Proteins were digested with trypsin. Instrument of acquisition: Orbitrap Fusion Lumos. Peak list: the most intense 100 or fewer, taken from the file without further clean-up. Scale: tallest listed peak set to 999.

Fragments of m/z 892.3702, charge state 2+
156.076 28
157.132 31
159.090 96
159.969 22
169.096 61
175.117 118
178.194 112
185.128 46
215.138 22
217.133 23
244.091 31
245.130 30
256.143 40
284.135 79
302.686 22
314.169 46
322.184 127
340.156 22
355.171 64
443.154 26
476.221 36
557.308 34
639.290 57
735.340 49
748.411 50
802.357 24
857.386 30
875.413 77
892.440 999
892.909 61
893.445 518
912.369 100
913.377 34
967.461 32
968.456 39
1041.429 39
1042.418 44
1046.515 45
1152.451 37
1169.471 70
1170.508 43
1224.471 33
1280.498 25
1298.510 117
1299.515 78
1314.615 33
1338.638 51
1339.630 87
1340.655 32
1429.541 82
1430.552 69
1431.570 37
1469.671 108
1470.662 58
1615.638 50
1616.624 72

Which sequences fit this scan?
- APWMEQEGSEYWDR (0.99)

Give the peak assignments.
Imm-W = 159.090, b2 = 169.096, y1 = 175.117, b3 = 355.171, y3 = 476.221, y4 = 639.290, y7 = 912.369, y7 M+1 = 913.377, y8 = 1041.429, y9-NH3 = 1152.451, y9 = 1169.471, y10-H2O = 1280.498, y10 = 1298.510, y10 M+1 = 1299.515, y11 = 1429.541, y11 M+1 = 1430.552, y12 = 1615.638

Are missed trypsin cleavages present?
Zero missed sites.